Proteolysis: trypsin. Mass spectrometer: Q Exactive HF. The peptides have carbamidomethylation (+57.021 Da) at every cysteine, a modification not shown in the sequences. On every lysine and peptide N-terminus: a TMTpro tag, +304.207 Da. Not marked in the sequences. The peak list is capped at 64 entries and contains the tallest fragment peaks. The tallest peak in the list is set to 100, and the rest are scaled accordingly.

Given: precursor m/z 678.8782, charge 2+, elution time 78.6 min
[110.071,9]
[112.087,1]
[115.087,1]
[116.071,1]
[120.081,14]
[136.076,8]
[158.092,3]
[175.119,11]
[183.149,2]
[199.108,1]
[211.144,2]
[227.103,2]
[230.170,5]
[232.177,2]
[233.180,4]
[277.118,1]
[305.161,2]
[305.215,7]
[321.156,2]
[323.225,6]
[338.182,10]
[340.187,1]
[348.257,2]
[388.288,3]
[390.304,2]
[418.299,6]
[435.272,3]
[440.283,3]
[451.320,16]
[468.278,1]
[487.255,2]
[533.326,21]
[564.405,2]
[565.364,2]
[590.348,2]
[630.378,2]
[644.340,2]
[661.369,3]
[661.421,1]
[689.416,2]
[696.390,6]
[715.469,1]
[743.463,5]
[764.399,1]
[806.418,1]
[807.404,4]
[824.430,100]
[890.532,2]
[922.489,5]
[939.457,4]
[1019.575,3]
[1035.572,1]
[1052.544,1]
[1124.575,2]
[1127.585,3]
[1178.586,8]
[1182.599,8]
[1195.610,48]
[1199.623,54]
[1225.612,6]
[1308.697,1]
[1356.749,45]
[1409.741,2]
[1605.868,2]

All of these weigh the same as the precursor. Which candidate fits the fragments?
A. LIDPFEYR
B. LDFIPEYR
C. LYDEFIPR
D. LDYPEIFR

Answer: D
The number of matched b and y ions is 7 for A, 8 for B, 5 for C and 10 for D.

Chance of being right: 95%
Peak assignments:
175.119	y1
435.272	y3
661.369	y5
824.430	y6
939.457	y7
418.299	b1
533.326	b2
696.390	b3
922.489	b5
1035.572	b6
158.092	y1-17
305.161	y2-17
644.340	y5-17
806.418	y6-18
807.404	y6-17
390.304	a1
1356.749	precursor
199.108	PE-28 internal
227.103	PE internal
340.187	PEI internal
487.255	PEIF internal
112.087	Imm-R-17
120.081	Imm-F
136.076	Imm-Y
305.215	cleaved tag
Likely interfering peptide: LDPLFEYR/2 at m/z 678.88, with y2 338.182, b3 630.378, b4 743.463, b5 890.532, b6 1019.575